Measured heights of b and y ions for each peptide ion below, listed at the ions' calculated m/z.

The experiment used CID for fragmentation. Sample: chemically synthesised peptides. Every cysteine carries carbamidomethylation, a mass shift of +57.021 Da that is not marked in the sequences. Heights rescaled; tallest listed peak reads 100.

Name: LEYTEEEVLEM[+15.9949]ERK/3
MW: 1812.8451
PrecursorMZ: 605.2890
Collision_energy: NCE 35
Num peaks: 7
243.134 6 b2
525.268 1 y8++
589.790 1 y9++
654.311 3 y10++
704.835 6 y11++
786.367 100 y12++
850.888 10 y13++

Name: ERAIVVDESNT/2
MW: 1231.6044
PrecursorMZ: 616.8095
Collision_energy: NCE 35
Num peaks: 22
234.108 3 y2
286.151 4 b2
321.140 4 y3
334.708 1 b6++
357.188 4 b3
450.183 4 y4
456.743 5 b8++
470.272 42 b4
500.259 12 b9++
552.288 8 y10++
557.280 100 b10++
565.210 34 y5
569.341 26 b5
664.278 20 y6
668.409 55 b6
763.347 16 y7
783.436 14 b7
876.431 1 y8
912.479 20 b8
947.468 3 y9
999.511 17 b9
1113.553 4 b10

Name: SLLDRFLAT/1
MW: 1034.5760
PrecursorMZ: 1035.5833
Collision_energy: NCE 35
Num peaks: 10
314.207 1 b3
429.234 2 b4
585.336 34 b5
607.356 100 y5
722.383 5 y6
732.404 9 b6
835.467 3 y7
845.488 19 b7
916.525 89 b8
948.551 2 y8